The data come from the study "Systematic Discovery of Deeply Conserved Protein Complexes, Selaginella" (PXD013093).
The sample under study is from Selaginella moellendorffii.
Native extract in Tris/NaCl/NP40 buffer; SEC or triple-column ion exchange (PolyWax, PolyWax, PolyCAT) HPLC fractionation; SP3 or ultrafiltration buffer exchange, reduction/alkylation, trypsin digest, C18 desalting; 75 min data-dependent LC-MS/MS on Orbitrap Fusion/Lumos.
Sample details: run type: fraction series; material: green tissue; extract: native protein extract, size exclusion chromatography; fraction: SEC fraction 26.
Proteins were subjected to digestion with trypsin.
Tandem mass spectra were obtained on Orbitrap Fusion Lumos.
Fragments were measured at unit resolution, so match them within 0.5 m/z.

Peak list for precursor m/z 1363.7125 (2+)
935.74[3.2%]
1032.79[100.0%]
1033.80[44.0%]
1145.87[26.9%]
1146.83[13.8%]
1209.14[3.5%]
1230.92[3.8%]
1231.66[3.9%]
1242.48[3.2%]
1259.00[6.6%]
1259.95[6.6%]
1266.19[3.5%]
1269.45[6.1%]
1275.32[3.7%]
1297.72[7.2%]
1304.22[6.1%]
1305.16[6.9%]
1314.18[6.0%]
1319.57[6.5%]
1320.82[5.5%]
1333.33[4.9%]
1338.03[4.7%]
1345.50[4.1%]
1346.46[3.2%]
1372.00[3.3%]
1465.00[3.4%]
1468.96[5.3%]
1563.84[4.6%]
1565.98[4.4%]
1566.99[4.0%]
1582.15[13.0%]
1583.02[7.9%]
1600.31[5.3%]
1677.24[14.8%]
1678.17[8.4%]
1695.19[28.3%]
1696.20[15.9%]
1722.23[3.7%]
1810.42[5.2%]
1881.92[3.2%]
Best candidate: EDVLDTDEPLDLLLLPGLAFDLSGR - 90%
Modifications: none; Formula: C122H196N28O42; Precursor mass error: +1.6 ppm; Intensity explained: 67%; Cleavages seen: 7 of 24; Residues the ladder does not order: E1-E8, P9-L10, D11-L12, G17-R25
Peaks accounted for: y9 (935.74); y10 (1032.79); y10 13C (1033.80); y11 (1145.87); y11 13C (1146.83); y12 (1259.00); y13 (1372.00); b13 (1468.96); b14 or y15-H2O (1582.15); y15 (1600.31); b15-H2O (1677.24); b15-H2O 13C (1678.17); b15 (1695.19); y17 (1810.42)